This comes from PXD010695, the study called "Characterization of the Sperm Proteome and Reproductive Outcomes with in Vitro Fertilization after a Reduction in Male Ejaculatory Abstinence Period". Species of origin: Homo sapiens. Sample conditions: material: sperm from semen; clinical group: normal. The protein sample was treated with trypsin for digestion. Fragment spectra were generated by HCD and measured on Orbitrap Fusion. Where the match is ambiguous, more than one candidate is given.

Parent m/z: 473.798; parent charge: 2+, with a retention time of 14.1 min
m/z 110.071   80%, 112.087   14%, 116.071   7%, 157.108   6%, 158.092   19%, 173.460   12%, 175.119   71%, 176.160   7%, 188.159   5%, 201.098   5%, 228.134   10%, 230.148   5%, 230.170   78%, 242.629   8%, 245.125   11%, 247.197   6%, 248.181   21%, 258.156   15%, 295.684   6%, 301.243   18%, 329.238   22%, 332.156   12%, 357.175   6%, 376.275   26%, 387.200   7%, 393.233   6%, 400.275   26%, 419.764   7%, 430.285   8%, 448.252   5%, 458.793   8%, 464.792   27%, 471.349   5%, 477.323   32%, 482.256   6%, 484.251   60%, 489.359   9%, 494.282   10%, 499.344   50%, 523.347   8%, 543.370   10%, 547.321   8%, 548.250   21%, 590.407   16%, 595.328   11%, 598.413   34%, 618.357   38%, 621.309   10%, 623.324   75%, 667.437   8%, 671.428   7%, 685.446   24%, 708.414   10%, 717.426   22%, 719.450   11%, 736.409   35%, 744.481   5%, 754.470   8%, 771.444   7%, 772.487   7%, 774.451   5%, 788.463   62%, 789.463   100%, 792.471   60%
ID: [+229.1629]-VAVVSSR
Probability: 0.99
Other possibilities: none
Share of listed intensity explained: 36%
Species: Homo sapiens
Order taken from the database: none
Peak identities:
m/z 110.071   80% "unassigned", 112.087   14% "R-NH3 immonium", 116.071   7% "unassigned", 157.108   6% "y1-H2O", 158.092   19% "y1-NH3", 173.460   12% "unassigned", 175.119   71% "y1", 176.160   7% "unassigned", 188.159   5% "unassigned", 201.098   5% "unassigned", 228.134   10% "unassigned", 230.148   5% "unassigned", 230.170   78% "tag ion", 242.629   8% "unassigned", 245.125   11% "y2-NH3", 247.197   6% "unassigned", 248.181   21% "unassigned", 258.156   15% "unassigned", 295.684   6% "unassigned", 301.243   18% "a1", 329.238   22% "b1", 332.156   12% "y3-NH3", 357.175   6% "unassigned", 376.275   26% "unassigned", 387.200   7% "unassigned", 393.233   6% "unassigned", 400.275   26% "b2", 419.764   7% "unassigned", 430.285   8% "unassigned", 448.252   5% "y4", 458.793   8% "unassigned", 464.792   27% "p-H2O^2", 471.349   5% "a3", 477.323   32% "unassigned", 482.256   6% "unassigned", 484.251   60% "unassigned", 489.359   9% "unassigned", 494.282   10% "unassigned", 499.344   50% "b3", 523.347   8% "unassigned", 543.370   10% "unassigned", 547.321   8% "y5", 548.250   21% "unassigned", 590.407   16% "unassigned", 595.328   11% "unassigned", 598.413   34% "b4", 618.357   38% "y6", 621.309   10% "unassigned", 623.324   75% "unassigned", 667.437   8% "b5-H2O", 671.428   7% "unassigned", 685.446   24% "b5", 708.414   10% "unassigned", 717.426   22% "unassigned", 719.450   11% "unassigned", 736.409   35% "unassigned", 744.481   5% "unassigned", 754.470   8% "b6-H2O", 771.444   7% "unassigned", 772.487   7% "unassigned", 774.451   5% "unassigned", 788.463   62% "unassigned", 789.463   100% "unassigned", 792.471   60% "unassigned"